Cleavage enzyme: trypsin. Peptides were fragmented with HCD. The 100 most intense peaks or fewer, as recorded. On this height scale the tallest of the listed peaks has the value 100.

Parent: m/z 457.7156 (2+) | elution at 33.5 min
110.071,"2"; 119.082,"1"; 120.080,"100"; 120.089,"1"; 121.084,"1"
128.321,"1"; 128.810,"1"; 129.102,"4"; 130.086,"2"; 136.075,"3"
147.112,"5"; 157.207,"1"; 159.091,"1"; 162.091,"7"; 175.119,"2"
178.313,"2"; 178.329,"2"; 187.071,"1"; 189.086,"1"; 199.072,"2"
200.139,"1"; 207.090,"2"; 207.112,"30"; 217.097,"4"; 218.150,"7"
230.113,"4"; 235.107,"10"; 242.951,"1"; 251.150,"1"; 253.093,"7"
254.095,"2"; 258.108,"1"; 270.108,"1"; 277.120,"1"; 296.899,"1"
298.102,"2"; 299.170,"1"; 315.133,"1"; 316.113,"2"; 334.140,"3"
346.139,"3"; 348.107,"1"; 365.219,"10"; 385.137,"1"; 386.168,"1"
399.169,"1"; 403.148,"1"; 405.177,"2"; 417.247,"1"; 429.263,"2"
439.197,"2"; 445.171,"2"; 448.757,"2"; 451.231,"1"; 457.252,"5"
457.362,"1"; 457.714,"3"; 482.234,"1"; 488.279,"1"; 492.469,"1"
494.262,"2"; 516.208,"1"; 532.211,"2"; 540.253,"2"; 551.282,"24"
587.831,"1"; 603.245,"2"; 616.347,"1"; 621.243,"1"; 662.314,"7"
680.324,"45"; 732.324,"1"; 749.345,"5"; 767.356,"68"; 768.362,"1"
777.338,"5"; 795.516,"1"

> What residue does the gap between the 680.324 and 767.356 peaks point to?
For a gap of 87.032, the match is serine (S), with residue mass 87.032.

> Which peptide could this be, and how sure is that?
FSEGEFAK, probability 0.99

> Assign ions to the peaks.
ion	m/z
immonium F	120.080
y_7	767.356
y_6	680.324
a_2	207.112
y_5	551.282
b_2	235.107
y_3	365.219
y_6-H2O	662.314
y_2	218.150
y_1	147.112
y_7-H2O	749.345
b_2-H2O	217.097
y_1-H2O	129.102
internal-GEF	334.140
precursor++	457.714
b_3-H2O	346.139
y_4	494.262
y_1-NH3	130.086
internal-EGE-H2O	298.102
internal-EGE	316.113
internal-GEFA	405.177
y_7 13C	768.362
internal-SEGE	403.148
internal-EG	187.071
y_2-H2O	200.139
internal-EF	277.120
immonium F 13C	121.084

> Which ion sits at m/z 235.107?
You are looking at b_2 at m/z 235.107, which corresponds to the first 2 residues (FS), charge 1+.

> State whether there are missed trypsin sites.
Missed sites: 0.

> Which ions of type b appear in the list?
b2.